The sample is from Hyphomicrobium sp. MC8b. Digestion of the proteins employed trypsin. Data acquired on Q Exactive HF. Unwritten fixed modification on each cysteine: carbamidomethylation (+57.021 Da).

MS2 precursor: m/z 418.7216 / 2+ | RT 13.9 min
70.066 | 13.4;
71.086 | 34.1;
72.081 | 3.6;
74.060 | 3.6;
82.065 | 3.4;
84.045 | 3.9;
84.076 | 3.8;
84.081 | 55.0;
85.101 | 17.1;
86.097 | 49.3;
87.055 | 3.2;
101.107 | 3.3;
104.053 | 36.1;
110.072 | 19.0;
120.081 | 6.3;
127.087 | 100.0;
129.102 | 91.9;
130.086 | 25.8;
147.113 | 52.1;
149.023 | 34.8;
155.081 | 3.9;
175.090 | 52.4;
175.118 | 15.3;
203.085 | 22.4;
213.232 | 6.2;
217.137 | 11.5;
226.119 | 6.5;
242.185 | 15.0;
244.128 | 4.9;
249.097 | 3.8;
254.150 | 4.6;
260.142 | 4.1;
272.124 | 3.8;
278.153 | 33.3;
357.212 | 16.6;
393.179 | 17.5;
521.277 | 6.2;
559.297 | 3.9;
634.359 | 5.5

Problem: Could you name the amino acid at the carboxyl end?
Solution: Lysine, i.e. K.

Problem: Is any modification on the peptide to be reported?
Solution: None.

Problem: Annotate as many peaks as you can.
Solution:
y1	147.113
y2	278.153
y3	393.179
y4	521.277
y5	634.359
b2	203.085
y1-H2O	129.102
y1-NH3	130.086
y2-H2O	260.142
a2	175.090
int LKD	357.212
imm K-NH3	84.081
imm L/I	86.097
imm K	101.107
imm M	104.053

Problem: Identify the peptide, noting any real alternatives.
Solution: AMLKDMK
Match confidence: 99%
Lower-ranked matches: -

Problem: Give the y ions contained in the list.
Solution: y1, y2, y3, y4 and y5.